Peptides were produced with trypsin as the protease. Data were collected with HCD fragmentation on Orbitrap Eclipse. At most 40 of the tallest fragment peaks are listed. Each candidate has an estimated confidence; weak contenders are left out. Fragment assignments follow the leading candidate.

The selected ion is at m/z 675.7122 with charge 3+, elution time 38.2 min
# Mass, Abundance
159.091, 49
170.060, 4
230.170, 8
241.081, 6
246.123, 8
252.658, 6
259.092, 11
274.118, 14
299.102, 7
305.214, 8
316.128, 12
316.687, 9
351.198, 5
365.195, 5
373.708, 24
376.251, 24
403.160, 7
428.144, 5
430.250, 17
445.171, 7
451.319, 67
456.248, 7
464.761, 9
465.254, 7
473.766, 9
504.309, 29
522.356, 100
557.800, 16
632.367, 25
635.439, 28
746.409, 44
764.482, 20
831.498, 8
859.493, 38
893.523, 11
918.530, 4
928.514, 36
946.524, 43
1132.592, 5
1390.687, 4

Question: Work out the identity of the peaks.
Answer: 451.319 is y1; 522.356 is y2; 635.439 is y3; 764.482 is y4; 893.523 is y5; 376.251 is b1; 504.309 is b2; 632.367 is b3; 746.409 is b4; 859.493 is b5; 946.524 is b6; 1390.687 is b9; 928.514 is b6-H2O; 831.498 is a5; 918.530 is a6; 241.081 is EE-H2O internal; 246.123 is SW-CO internal; 259.092 is EE internal; 274.118 is SW internal; 316.128 is WE internal; 403.160 is SWE internal; 445.171 is WEE internal; 159.091 is immonium W; 305.214 is cleaved tag

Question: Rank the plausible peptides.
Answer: [TMTpro]-AQQNLSWEEIAK[TMTpro] [0.99]

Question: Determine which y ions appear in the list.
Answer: y1, y2, y3, y4 and y5.

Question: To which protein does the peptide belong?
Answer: 2-methoxy-6-polyprenyl-1,4-benzoquinol methylase, mitochondrial (COQ5, Q5HYK3), residues 142 to 153.